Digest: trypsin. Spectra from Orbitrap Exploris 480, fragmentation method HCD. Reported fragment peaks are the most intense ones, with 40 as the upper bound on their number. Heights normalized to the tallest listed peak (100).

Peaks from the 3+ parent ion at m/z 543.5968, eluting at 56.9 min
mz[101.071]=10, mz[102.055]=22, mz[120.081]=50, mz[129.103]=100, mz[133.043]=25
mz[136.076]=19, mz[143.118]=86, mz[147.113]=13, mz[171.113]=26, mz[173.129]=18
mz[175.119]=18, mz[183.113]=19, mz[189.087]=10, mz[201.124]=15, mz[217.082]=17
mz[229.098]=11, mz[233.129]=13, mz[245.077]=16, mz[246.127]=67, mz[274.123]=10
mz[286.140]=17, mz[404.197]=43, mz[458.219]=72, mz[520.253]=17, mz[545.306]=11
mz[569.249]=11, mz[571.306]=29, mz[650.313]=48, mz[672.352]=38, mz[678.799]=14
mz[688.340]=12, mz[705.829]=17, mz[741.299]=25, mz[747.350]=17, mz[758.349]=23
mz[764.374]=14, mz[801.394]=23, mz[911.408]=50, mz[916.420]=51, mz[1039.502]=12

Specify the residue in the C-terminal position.
It is arginine (R).

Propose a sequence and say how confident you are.
1. LSEPYKGIGDC[Carbamidomethyl]FSR [0.99]

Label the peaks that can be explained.
y1	175.119
y4	569.249
y6	741.299
y8	911.408
y9	1039.502
y9^2	520.253
y11^2	650.313
y13^2	758.349
b2	201.124
y12-18^2	705.829
b2-18	183.113
a2	173.129
internal IGD	286.140
imm E	102.055
imm F	120.081
imm C(cam)	133.043
imm Y	136.076

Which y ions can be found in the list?
y1, y4, y6, y8, y9, y11 and y13.